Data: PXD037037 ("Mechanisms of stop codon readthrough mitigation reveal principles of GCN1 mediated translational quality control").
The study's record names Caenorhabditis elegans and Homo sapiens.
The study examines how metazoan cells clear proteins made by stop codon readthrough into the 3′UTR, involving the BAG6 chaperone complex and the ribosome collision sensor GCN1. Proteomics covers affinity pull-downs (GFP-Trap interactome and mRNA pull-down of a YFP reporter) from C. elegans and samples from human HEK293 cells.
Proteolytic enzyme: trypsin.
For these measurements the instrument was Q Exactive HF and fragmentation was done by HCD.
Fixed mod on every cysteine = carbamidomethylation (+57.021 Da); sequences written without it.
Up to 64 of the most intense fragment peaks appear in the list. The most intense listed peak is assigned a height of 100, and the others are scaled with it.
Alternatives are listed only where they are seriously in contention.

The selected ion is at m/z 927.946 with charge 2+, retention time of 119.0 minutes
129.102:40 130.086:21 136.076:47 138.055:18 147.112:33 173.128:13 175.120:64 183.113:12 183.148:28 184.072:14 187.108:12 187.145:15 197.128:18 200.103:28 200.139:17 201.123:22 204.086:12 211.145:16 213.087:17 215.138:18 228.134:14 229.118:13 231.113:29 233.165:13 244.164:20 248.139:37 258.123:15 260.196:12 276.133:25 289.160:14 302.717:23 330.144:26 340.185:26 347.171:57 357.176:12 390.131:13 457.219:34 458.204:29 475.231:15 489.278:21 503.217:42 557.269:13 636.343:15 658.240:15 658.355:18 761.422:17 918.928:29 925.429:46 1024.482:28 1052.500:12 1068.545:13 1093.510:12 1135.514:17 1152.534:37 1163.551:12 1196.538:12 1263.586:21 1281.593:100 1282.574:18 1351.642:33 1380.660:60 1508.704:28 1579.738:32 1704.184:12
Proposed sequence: QFAQVEQVCQ(deam)FTVNR
Conf.: very high, 99%
Other candidates: none
Mods: deamidation on Q10; Elemental formula: C80H123N23O26S; Explained intensity: 57%; Bond coverage: 11 of 14; From protein: LYSozyme (lys-8, Q09975); Neutral mass: 1853.877 Da; Order taken from the database: Q1-F2, C9-Q10, T12-V13
Fragment matches: internal TV-CO = 173.128 | y1 = 175.120 | internal TV-H2O = 183.113 | internal AQ = 200.103 | internal QV-CO = 200.139 | internal TV = 201.123 | internal QV = 228.134 | internal VE = 229.118 | a2 = 248.139 | b2-H2O = 258.123 | b2 = 276.133 | y2 = 289.160 | b3-NH3 = 330.144 | b3 = 347.171 | internal QVE = 357.176 | b4-H2O = 457.219 | b4-NH3 = 458.204 | b4 = 475.231 | y4 = 489.278 | b5-NH3 = 557.269 | y5 = 636.343 | parent-H2O++ = 918.928 | y7 = 925.429 | y8 = 1024.482 | y9-NH3 = 1135.514 | y9 = 1152.534 | y10-H2O = 1263.586 | y10 = 1281.593 | y11 = 1380.660 | y12 = 1508.704 | y13 = 1579.738